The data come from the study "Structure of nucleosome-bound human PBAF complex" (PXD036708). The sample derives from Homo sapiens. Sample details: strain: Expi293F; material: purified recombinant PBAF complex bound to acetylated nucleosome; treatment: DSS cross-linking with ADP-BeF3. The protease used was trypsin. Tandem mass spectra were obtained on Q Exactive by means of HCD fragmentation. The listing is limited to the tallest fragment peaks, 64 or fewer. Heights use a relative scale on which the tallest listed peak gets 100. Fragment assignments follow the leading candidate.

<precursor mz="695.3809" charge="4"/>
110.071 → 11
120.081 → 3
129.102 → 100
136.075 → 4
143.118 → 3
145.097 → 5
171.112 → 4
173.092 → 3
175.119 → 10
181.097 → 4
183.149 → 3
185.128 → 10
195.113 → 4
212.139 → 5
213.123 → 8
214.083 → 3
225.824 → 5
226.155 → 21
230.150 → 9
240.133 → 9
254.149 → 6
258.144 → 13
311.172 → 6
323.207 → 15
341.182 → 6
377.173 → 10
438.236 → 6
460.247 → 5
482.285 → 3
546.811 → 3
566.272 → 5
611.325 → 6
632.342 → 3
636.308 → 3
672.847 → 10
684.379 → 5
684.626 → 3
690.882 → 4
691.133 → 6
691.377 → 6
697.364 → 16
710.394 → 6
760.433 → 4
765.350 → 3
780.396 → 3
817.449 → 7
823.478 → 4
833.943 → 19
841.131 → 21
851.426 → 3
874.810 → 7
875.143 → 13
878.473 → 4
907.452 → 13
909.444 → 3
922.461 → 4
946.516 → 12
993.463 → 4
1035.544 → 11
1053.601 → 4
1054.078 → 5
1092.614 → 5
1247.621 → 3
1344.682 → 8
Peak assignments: 175.119 [y1], 566.272 [y4], 907.452 [y7], 1035.544 [y8], 1247.621 [y10], 1344.682 [y11], 672.847 [y11^2], 833.943 [y14^2], 946.516 [y16^2], 817.449 [y22^3], 841.131 [y23^3], 874.810 [y24^3], 258.144 [b2], 240.133 [b2-18], 311.172 [b3-18], 129.102 [a1], 230.150 [a2], 690.882 [precursor-18^4], 691.133 [precursor-17^4], 143.118 [internal-GI-28], 145.097 [internal-TA-28], 171.112 [internal-GI], 173.092 [internal-TA], 195.113 [internal-PP], 226.155 [internal-PK], 323.207 [internal-PKP], 341.182 [internal-PDK], 438.236 [internal-KPPD], 632.342 [internal-PPKPPD], 136.075 [imm. Y], 875.143 [y24^3 13C]
Peptide candidates:
- [+57.0215]-VTASSGITIPKPPKPPDKPLMPYMR (prob. 0.75)
Measured neutral mass: 2777.494 Da